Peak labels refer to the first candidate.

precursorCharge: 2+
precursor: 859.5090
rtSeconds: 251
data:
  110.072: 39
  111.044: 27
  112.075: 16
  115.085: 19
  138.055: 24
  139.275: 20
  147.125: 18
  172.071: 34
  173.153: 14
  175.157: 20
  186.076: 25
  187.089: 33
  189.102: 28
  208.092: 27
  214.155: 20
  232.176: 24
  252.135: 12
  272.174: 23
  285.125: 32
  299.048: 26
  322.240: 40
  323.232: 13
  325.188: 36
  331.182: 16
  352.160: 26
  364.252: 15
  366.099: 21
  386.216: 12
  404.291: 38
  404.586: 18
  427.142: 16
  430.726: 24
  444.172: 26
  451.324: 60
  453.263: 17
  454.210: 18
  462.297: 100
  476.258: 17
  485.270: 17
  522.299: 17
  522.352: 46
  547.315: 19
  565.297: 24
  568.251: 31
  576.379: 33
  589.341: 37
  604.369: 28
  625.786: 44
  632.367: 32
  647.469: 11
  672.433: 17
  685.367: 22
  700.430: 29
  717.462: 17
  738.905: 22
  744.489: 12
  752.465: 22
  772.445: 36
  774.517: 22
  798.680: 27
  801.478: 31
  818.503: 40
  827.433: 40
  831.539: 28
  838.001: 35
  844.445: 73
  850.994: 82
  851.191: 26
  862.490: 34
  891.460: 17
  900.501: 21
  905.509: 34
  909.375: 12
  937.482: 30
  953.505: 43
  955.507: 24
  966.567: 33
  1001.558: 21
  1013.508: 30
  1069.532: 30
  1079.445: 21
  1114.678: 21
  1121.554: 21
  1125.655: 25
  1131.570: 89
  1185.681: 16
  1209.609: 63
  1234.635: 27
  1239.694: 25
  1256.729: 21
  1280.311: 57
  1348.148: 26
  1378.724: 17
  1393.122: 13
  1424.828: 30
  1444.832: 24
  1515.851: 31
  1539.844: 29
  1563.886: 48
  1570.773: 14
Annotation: 451.32 [y1] | 462.30 [b1] | 522.35 [y2] | 576.38 [a3] | 604.37 [b3] | 700.43 [b4-NH3] | 717.46 [b4] | 772.45 [y4] | 801.48 [b5-NH3] | 818.50 [b5] | 850.99 [precursor-NH3 2+] | 900.50 [y5] | 1001.56 [y6] | 1185.68 [y8] | 1239.69 [y9-NH3] | 1256.73 [y9]
What it could be:
1. [TMTpro]-R[Deamidated]AALTQYSAK[TMTpro] 90%
Modified residues: a TMTpro tag on the N-terminus, citrullination on R1 and a TMTpro tag on K10; Molecular formula: C64[13C]14H130N16[15N]4O22; Mass error: +0.9 ppm; Intensity explained: 21%; Bond coverage: 8 of 9; Protein match: SRC kinase signaling inhibitor 1 (SRCIN1, Q9C0H9); Residues: 919-928; Species: Homo sapiens

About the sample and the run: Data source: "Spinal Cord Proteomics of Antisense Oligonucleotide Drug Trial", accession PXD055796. Sample origin: Homo sapiens. Experimental condition: run type: fraction series; material: spinal cord tissue; extract: high-pH reversed-phase peptide fraction; fraction: 06. Protein cleavage by trypsin. Instrument used: Orbitrap Astral. Fragmentation used: HCD.